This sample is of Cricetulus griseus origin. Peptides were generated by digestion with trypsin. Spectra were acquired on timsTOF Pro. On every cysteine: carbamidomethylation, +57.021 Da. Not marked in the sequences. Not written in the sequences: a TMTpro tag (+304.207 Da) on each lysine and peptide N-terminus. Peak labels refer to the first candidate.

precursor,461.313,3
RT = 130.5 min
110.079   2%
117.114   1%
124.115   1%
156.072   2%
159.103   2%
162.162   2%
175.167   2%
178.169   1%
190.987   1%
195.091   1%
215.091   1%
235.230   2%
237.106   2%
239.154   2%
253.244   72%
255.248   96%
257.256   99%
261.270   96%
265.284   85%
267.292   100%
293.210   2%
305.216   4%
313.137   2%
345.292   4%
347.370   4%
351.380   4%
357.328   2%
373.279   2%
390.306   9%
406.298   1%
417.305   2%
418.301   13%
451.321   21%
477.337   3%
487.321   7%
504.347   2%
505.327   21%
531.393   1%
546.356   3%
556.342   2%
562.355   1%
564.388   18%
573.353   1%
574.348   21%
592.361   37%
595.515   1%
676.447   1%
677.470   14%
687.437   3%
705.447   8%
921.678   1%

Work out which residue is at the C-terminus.
Lysine, K.

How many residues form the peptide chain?
7 residues.

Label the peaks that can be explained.
y1 +K (451.32) | b1 +L (418.30) | b2 +S (505.33) | b3 +S (592.36) | b4 +L (705.45) | b2-H2O (487.32) | b3-H2O (574.35) | b4-H2O (687.44) | a1 (390.31) | a2 (477.34) | tag ion (305.22)

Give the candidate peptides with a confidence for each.
LSSLLIK (prob. 95%)

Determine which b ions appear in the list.
b1, b2, b3 and b4.

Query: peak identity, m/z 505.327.
Ion: b2. m/z: 505.327. Corresponds to the first 2 residues (LS), charge 1+.

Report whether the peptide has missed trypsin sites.
Zero.